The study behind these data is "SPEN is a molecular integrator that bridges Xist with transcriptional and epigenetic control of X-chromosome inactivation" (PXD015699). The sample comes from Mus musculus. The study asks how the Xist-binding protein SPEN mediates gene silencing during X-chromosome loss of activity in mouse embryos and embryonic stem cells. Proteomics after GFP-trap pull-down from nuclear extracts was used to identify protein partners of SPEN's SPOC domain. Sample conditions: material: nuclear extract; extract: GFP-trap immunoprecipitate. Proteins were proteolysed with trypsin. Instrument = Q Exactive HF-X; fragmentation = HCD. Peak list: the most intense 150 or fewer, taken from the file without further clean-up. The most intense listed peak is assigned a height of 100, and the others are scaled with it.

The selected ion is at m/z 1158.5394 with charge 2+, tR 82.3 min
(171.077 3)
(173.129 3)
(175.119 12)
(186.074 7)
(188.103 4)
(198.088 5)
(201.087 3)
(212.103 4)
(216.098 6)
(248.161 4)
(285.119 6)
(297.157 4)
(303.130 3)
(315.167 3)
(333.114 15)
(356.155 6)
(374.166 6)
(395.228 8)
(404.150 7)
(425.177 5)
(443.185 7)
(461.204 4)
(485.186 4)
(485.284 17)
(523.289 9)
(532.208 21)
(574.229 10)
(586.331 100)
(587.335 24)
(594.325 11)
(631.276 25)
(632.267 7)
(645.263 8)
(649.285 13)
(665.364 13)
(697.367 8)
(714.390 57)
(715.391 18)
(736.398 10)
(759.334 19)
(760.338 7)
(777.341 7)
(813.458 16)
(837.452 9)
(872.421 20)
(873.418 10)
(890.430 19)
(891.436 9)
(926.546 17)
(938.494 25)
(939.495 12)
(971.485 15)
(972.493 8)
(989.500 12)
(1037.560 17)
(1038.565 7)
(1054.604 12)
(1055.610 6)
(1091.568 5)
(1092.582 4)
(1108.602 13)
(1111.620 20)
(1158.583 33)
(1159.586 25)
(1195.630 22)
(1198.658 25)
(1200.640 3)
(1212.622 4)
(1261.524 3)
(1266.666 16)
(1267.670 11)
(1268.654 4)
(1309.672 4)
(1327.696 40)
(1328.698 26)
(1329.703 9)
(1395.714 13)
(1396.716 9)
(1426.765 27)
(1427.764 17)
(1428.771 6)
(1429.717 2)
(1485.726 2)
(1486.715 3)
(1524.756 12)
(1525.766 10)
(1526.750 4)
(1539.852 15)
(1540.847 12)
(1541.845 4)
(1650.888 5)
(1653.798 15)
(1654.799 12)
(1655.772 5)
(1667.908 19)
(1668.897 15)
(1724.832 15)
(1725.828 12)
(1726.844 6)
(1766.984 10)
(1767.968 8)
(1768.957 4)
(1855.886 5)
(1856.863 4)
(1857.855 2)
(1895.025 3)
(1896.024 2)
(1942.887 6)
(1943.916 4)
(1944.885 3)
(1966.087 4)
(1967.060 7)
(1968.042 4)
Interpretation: SGSAASMAEEEASAVTTAAAQFTK
How sure: probable
PTMs: none; Formula: C95H154N26O39S; Intensity explained: 29%; Organism: Mus musculus
Fragment assignments:
ion	m/z
int. GSA-H2O	198.088
int. GSA	216.098
y2	248.161
b4-H2O	285.119
b4	303.130
int. TAAA	315.167
b5-H2O	356.155
b5	374.166
y3	395.228
b6-H2O	443.185
b6	461.204
y4	523.289
b7-H2O	574.229
y5	594.325
b8-H2O	645.263
y6	665.364
y7	736.398
y8	837.452
y9	938.494
y9 13C	939.495
y10	1037.560
y10 13C	1038.565
y11-NH3	1091.568
y11	1108.602
y12	1195.630
y13	1266.666
y13 13C	1267.670
y14	1395.714
y14 13C	1396.716
y15	1524.756
y15 13C	1525.766
y16	1653.798
y16 13C	1654.799
y17	1724.832
y17 13C	1725.828
y17 13C2	1726.844
y18	1855.886
y19	1942.887